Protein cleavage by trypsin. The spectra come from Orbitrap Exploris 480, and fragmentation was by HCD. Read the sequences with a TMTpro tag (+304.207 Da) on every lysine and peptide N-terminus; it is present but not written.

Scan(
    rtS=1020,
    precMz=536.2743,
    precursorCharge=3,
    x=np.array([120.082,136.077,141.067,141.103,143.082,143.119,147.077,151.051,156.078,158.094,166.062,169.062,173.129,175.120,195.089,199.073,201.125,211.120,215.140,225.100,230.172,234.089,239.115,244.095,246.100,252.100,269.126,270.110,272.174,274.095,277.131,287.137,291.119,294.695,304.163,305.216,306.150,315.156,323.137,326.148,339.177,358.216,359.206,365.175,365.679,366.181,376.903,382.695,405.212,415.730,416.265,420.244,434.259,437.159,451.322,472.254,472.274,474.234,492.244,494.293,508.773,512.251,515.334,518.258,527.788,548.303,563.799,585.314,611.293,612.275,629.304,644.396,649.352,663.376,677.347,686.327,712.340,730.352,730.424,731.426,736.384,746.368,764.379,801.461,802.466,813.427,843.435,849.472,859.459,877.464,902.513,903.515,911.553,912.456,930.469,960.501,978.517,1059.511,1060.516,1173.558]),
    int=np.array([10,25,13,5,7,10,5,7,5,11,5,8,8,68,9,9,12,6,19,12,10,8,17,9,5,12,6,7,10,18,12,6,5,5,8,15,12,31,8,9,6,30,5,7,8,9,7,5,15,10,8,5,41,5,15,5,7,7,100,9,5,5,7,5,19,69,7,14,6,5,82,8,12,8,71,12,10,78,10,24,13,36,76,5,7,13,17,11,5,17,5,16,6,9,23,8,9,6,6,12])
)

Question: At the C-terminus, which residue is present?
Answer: R (arginine).

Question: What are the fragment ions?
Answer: y(1)+ at 175.12, y(2)+ at 304.16, y(3)+ at 405.21, y(4)+ at 492.24, y(5)+ at 629.30, y(5)++ at 315.16, y(6)+ at 730.35, y(6)++ at 365.68, y(7)+ at 843.44, y(8)+ at 930.47, y(9)+ at 1059.51, y(10)+ at 1173.56, b(1)+ at 434.26, b(2)+ at 548.30, b(3)+ at 677.35, b(4)+ at 764.38, b(5)+ at 877.46, b(6)+ at 978.52, y(1)-NH3+ at 158.09, y(2)-NH3+ at 287.14, y(4)-H2O+ at 474.23, y(5)-H2O+ at 611.29, y(5)-NH3+ at 612.28, y(5)-H2O++ at 306.15, y(6)-H2O+ at 712.34, y(8)-H2O+ at 912.46, b(4)-H2O+ at 746.37, b(5)-H2O+ at 859.46, b(6)-H2O+ at 960.50, a(3)+ at 649.35, a(4)+ at 736.38, a(5)+ at 849.47, internal SL-CO at 173.13, internal SL at 201.13, internal TH-CO at 211.12, internal LT at 215.14, internal HS at 225.10, internal TH at 239.12, internal NE at 244.10, internal THS at 326.15, whole tag at 305.22, y(9)+ M+1 at 1060.52

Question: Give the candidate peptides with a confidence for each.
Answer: ENESLTHSTER
ID confidence: confident, 99%